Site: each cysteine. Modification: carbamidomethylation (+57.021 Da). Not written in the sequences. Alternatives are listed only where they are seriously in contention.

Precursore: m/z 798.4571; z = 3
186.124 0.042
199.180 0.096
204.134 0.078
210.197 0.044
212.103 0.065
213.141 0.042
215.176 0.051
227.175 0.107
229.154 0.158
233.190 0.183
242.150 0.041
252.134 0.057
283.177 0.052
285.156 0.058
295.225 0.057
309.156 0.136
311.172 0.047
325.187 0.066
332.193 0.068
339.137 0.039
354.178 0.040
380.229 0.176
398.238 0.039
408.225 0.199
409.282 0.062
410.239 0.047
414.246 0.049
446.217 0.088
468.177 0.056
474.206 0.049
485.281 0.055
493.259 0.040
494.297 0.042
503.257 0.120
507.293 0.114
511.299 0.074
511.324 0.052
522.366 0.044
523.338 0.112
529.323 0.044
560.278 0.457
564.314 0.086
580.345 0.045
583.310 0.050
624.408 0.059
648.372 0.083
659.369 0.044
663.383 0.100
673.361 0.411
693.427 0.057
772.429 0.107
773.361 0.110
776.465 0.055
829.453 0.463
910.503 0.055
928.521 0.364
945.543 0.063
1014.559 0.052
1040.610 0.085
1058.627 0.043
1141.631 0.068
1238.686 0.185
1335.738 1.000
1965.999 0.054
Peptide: LLINGLSFSLPPGGVVGVIGGNGAGK, firm
Modifications: none; Chemical formula: C109H181N29O31; Monoisotopic mass: 2392.3478 Da; Precursor error: +0.7 ppm; Cleavages seen: 15 of 25; Protein match: ABC transporter domain-containing protein (LOC112278821, A0A2K1L300); Protein positions: 446-471; Observed mass: 2392.349 Da
Labelled peaks: 204.134 is y2 | 332.193 is y4 | 503.257 is y6 | 252.134 is y6(2+) | 560.278 is y7 | 673.361 is y8 | 772.429 is y9 | 829.453 is y10 | 928.521 is y11 | 1141.631 is y14 | 1238.686 is y15 | 1335.738 is y16 | 227.175 is b2 | 511.324 is b5 | 624.408 is b6 | 945.543 is b9 | 1058.627 is b10 | 186.124 is y2-H2O | 494.297 is b5-NH3 | 693.427 is b7-H2O | 1040.610 is b10-H2O | 199.180 is a2 | 212.103 is PGG internal | 285.156 is ING internal | 309.156 is PPGG internal | 311.172 is PGGV internal | 398.238 is LING internal | 408.225 is PPGGV internal | 410.239 is PGGVV internal | 507.293 is PPGGVV internal

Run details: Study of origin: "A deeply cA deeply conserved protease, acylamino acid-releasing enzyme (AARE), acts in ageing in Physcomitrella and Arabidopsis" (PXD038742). Sample conditions: organism: Physcomitrella patens. Proteins were subjected to digestion with trypsin. MS used: Q Exactive.